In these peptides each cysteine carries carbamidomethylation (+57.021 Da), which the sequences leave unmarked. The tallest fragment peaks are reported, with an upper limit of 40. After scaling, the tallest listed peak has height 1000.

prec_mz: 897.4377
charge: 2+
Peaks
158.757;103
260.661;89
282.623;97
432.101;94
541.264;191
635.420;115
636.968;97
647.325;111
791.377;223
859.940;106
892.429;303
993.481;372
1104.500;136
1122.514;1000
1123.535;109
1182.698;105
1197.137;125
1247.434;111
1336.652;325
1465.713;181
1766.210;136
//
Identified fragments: 647.33 y_5; 791.38 y_7 +GS; 892.43 y_8 +T; 993.48 y_9 +T; 1122.51 y_10 +Q[Deamidated]; 1336.65 y_12 +TI; 1465.71 y_13 +E; 1104.50 y_10-H2O; 541.26 b_5-H2O
Possible peptides:
* LSQETIQ[Deamidated]TTGSAIQCR, probability 0.90
Modified residues: deamidation on Q7; Chemical formula: C72H124N22O29S; Calculated mass: 1792.8625 Da; Precursor mass error: -0.9 ppm; From protein: Pyruvate carboxylase 1 (pyc-1, O17732); Location: 357-372; Neutral mass: 1792.861 Da

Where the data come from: Sample source (organism): Caenorhabditis elegans. Sample conditions: material: whole worm lysate, RNA bait pulldown; time: gravid adult; medium: NGM plates with E. coli HB101. Enzyme used for proteolysis: trypsin. The spectra were recorded on Q Exactive. Peaks come from MaxQuant's processed lists, in which most multiply charged fragments are given as 1+.